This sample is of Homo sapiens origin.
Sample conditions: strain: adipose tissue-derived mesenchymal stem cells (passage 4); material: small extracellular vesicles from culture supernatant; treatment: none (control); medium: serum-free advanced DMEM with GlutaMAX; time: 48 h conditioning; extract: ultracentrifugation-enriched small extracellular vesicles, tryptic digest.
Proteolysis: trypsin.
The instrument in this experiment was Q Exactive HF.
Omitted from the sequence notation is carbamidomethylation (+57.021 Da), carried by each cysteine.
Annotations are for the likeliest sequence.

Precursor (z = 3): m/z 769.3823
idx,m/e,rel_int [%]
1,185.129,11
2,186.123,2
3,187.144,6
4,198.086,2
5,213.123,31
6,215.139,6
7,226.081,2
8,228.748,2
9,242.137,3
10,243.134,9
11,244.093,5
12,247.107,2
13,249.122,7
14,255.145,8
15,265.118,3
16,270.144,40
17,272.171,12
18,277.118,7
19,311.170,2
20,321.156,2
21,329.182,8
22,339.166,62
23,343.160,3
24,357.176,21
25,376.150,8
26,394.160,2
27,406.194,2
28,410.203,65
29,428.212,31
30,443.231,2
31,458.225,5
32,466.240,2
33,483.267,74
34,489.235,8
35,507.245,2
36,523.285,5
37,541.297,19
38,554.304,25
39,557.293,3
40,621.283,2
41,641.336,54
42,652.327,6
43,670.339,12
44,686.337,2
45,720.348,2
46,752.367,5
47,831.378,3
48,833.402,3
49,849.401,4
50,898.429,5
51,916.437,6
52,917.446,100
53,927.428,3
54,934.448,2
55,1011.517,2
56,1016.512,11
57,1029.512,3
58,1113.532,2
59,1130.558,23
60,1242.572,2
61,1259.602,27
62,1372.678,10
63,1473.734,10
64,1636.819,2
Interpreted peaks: y2 +PR (272.171) | y4 +PN (483.267) | y4 2+ (242.137) | y5 +A (554.304) | y6 +S (641.336) | y8 +FE (917.446) | y9 +V (1016.512) | y10 +N (1130.558) | y11 +E (1259.602) | y12 +I (1372.678) | y13 +T (1473.734) | b2 +[Formyl]-AL (213.123) | b3 +G (270.144) | b4 +S (357.176) | b5 +A (428.212) | b6 +I (541.297) | b7 +E (670.339) | b8 +Y (833.402) | b9 +T (934.448) | y2-NH3 (255.145) | y4-NH3 (466.240) | y7-H2O (752.367) | y10-NH3 (1113.532) | y11-NH3 (1242.572) | b4-H2O (339.166) | b5-H2O (410.203) | b6-H2O (523.285) | b7-H2O (652.327) | b9-H2O (916.437) | a2 (185.129) | a4 (329.182) | internal-TI-CO (187.144) | internal-TI (215.139) | internal-EN-H2O (226.081) | internal-IE (243.134) | internal-EN (244.093) | internal-YT-H2O (247.107) | internal-FE-CO (249.122) | internal-YT (265.118) | internal-FE (277.118) | internal-ENV (343.160) | internal-EYT-H2O (376.150) | internal-EYT (394.160) | internal-IEY (406.194) | internal-TIEN (458.225) | internal-IEYT (507.245)
Proposed sequence: [Formyl]-ALGSAIEYTIENVFESAPNPR
Estimated probability: 90%
Modifications: formylation on the N-terminus; Formula: C102H156N26O35; Monoisotopic mass: 2305.1226 Da; Precursor mass error: +1.1 ppm; Share of listed intensity explained: 94%; Cleavages seen: 16 of 20; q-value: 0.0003; Taxon: Homo sapiens; Observed mass: 2305.125 Da